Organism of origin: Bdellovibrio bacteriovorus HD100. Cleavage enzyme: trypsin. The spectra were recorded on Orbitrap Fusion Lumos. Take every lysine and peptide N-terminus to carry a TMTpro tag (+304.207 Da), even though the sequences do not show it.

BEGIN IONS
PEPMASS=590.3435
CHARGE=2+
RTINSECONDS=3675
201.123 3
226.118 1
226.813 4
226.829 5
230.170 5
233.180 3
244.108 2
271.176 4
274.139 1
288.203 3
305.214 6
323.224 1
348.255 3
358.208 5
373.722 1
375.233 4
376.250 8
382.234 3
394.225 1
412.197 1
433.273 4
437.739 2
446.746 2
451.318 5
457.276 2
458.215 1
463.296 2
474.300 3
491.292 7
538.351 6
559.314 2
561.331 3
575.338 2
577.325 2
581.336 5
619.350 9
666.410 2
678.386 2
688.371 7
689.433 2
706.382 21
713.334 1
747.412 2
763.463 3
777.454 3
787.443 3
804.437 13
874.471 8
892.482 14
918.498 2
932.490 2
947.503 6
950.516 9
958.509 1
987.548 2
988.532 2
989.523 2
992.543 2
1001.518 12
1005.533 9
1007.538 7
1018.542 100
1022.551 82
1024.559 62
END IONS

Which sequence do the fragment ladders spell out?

The neutral mass of the precursor (m/z 590.3435, 2+) is 1178.672 Da.

y ladder, read from the C-terminal end, beginning with water plus a proton (19.018):
y2 288.203: +269.185 = perhaps L/I + R (order unknown)
y3 375.233: +87.030 = S
y4 474.300: +99.067 = V
y5 561.331: +87.031 = S
y6 747.412: +186.081 = W
y7 804.437: +57.025 = G
Gap between the last y ion and the whole peptide (MH+): 375.24 = A with the terminal +304.21

b ions in order from the N-terminus, measured from a proton (1.007):
b1 376.250: +375.243 = A with the terminal +304.21
b2 433.273: +57.023 = G
b3 619.350: +186.077 = W
b4 706.382: +87.032 = S
b6 892.482: +186.100 = perhaps S + V (order unknown)
Last b ion to MH+ minus water: 269.19 = perhaps L/I + R (order unknown)

These singly charged ions give only part of the sequence: AGWSVS[269.185 Da].

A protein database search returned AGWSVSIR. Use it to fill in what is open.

269.185 = IR (calculated 269.185)
Calculated mass 1178.673 Da; observed 1178.672 Da.

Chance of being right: 0.99
Peak identities: 288.203 = y2 | 375.233 = y3 | 474.300 = y4 | 561.331 = y5 | 747.412 = y6 | 804.437 = y7 | 376.250 = b1 | 433.273 = b2 | 619.350 = b3 | 706.382 = b4 | 892.482 = b6 | 271.176 = y2-NH3 | 358.208 = y3-NH3 | 457.276 = y4-NH3 | 688.371 = b4-H2O | 787.443 = b5-H2O | 874.471 = b6-H2O | 987.548 = b7-H2O | 348.255 = a1 | 678.386 = a4 | 581.336 = precursor-H2O 2+ | 274.139 = int. SVS | 305.214 = cleaved tag